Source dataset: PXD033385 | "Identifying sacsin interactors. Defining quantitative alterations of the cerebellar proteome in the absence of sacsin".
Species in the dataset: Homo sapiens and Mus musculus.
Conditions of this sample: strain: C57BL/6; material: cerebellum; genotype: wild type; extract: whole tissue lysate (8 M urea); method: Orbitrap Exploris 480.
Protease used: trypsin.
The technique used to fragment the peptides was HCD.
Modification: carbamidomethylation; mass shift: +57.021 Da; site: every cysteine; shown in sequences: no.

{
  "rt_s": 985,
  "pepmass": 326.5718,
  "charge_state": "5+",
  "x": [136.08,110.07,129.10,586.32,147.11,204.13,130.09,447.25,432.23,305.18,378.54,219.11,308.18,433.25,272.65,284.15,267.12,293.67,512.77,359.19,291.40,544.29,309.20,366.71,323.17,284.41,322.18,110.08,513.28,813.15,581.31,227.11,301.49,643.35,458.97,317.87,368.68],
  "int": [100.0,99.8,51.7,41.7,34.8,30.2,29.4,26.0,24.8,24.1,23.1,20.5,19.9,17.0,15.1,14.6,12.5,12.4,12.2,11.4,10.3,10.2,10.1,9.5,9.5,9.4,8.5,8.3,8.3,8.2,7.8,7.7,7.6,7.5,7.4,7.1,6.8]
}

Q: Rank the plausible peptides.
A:
* SRKGDVLHMHYTGK (99%)

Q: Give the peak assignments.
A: 110.07: imm. H, 129.10: y1-H2O, 130.09: y1-NH3, 136.08: imm. Y, 147.11: y1, 204.13: y2, 227.11: b2-NH3, 272.65: b5++, 305.18: y3, 322.18: b6++, 323.17: precursor-NH3^5, 368.68: y6++, 447.25: b8++, 512.77: b9++, 544.29: b5, 581.31: b10++, 643.35: b6

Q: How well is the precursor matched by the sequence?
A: The calculated m/z equals 326.5723; accordingly, the error equals -1.6 ppm.

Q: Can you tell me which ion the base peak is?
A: m/z 136.08 represents imm. Y, namely the immonium ion of tyrosine.

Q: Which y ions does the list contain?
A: y1, y2, y3 and y6.